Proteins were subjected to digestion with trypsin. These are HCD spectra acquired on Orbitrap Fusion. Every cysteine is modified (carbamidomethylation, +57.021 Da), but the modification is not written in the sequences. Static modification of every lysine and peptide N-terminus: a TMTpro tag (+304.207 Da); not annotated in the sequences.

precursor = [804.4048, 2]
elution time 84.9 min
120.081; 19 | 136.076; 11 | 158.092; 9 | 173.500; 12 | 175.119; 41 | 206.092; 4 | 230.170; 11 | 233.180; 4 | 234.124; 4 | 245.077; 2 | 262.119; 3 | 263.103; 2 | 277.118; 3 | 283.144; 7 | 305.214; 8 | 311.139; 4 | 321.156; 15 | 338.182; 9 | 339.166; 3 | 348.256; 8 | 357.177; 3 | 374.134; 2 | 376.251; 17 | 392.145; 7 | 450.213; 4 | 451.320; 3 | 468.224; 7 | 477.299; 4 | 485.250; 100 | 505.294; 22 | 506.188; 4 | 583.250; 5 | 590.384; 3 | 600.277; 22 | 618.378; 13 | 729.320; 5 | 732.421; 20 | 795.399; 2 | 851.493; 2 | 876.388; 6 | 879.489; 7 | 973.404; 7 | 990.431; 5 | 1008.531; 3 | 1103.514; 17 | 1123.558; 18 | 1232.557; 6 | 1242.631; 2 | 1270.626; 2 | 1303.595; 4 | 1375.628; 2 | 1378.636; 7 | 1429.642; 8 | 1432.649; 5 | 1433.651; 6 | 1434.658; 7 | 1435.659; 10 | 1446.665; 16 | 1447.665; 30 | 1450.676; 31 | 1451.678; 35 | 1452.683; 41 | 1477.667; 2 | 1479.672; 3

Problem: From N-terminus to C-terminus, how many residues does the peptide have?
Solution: Length: 10 residues.

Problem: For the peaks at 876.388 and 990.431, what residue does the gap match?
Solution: For a gap of 114.043, the match is asparagine (N), with residue mass 114.043.

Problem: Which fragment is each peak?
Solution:
ion	m/z
y1	175.119
y2	338.182
y3	485.250
y4	600.277
y5	729.320
y6	876.388
y7	990.431
y8	1103.514
y9	1232.557
b1	376.251
b2	505.294
b3	618.378
b4	732.421
b5	879.489
b6	1008.531
b7	1123.558
b8	1270.626
y1-NH3	158.092
y2-NH3	321.156
y3-NH3	468.224
y4-NH3	583.250
y7-NH3	973.404
a1	348.256
a2	477.299
a3	590.384
a5	851.493
a8	1242.631
precursor-H2O(2+)	795.399
NF-CO internal	234.124
ED internal	245.077
NF internal	262.119
DF internal	263.103
FE internal	277.118
FY-CO internal	283.144
FY internal	311.139
ELN-H2O internal	339.166
ELN internal	357.177
FED-H2O internal	374.134
FED internal	392.145
NFED internal	506.188
imm. F	120.081
imm. Y	136.076
intact tag	305.214

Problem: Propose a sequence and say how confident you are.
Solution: AELNFEDFYR
Estimated confidence: 0.99
Alternatives: none

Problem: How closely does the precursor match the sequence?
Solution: The mass error is -0.1 ppm, as the calculated m/z is 804.4049.

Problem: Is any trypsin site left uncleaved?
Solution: There are none.

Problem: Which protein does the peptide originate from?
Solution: Calcium uptake protein 3, mitochondrial (Micu3, A0A8I6A2H6), residues 346 to 355; it is shared, with other genes numbering 1.

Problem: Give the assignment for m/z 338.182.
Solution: The identity of the m/z 338.182 peak is y2: the last 2 residues (YR), charge 1+.